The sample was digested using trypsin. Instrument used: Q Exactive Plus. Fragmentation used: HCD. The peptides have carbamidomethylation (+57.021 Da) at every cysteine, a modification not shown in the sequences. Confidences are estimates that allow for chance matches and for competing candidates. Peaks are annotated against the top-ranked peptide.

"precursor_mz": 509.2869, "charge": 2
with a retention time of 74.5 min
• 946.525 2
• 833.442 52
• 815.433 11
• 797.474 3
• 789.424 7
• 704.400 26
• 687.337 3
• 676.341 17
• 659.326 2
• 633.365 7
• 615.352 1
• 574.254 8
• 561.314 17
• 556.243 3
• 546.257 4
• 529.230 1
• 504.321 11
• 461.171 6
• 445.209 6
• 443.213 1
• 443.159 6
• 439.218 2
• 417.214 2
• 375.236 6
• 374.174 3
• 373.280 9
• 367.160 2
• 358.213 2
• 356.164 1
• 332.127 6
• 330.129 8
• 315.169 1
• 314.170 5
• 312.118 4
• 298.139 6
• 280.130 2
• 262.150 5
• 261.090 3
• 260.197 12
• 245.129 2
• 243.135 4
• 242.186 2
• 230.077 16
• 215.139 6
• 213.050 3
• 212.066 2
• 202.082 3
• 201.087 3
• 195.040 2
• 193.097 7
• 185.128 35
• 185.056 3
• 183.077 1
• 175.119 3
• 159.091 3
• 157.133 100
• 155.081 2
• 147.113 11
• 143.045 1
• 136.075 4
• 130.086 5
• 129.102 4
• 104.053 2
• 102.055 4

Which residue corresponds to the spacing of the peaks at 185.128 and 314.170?
Peak-to-peak difference 129.042; matches glutamate (E), residue mass 129.043.

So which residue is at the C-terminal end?
Lysine, written K.

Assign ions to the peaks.
a2: 157.133
y7: 833.442
b2: 185.128
y6: 704.400
y2: 260.197
y7-18: 815.433
y1: 147.113
y4: 504.321
y3: 373.280
int(EAE): 330.129
y5: 633.365
int(AEML): 445.209
int(AEM): 332.127
int(LE-28): 215.139
int(EAEM): 461.171
b3: 314.170
y1-17: 130.086
y1-18: 129.102
int(EAE-18): 312.118
int(LE): 243.135
immonium E: 102.055
int(EML): 374.174
int(EM): 261.090
int(EA): 201.087
y8: 946.525
int(ML): 245.129
y2-18: 242.186
immonium M: 104.053
int(MLL): 358.213
y5-18: 615.352
int(EA-18): 183.077
int(EML-18): 356.164
int(LEAE): 443.213

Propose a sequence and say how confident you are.
ALEAEMLLK
How sure: 0.99
Likely also present: DNLDWLSR [z=2] - y1 175.119, b2 230.077, y2 262.150, y3 375.236, y4 561.314, y5 676.341, y6 789.424